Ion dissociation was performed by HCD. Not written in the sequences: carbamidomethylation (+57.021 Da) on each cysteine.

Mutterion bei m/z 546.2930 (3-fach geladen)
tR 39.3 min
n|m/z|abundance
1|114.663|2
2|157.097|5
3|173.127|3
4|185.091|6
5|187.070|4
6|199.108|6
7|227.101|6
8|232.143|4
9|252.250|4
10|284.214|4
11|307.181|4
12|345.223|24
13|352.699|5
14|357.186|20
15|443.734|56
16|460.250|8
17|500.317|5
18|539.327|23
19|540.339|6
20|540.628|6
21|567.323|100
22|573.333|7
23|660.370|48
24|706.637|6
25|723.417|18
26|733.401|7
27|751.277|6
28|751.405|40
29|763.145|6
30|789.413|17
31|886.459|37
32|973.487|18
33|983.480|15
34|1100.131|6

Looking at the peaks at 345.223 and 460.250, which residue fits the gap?
The distance between the peaks is 115.027, which fits the residue mass of aspartate (D), 115.027.

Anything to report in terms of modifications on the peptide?
Yes. On the peptide: deamidation on Q2.

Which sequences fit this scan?
1. RQ(+0.98)APLPSPESLDLGR (confidence 99%)

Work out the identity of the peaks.
157.097 -> int(PS-CO), 185.091 -> int(PS), 199.108 -> int(PE-CO), 227.101 -> int(PE), 345.223 -> y3, 357.186 -> b3, 443.734 -> y8^2+, 460.250 -> y4, 539.327 -> a5, 567.323 -> b5, 573.333 -> y5, 660.370 -> y6, 723.417 -> a7, 733.401 -> b7-H2O, 751.405 -> b7, 789.413 -> y7, 886.459 -> y8, 973.487 -> y9

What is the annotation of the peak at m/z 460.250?
Ion: y4. m/z: 460.250. Corresponds to the last 4 residues (DLGR), charge 1+.

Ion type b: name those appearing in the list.
b3, b5 and b7.

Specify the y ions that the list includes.
y3, y4, y5, y6, y7, y8 and y9.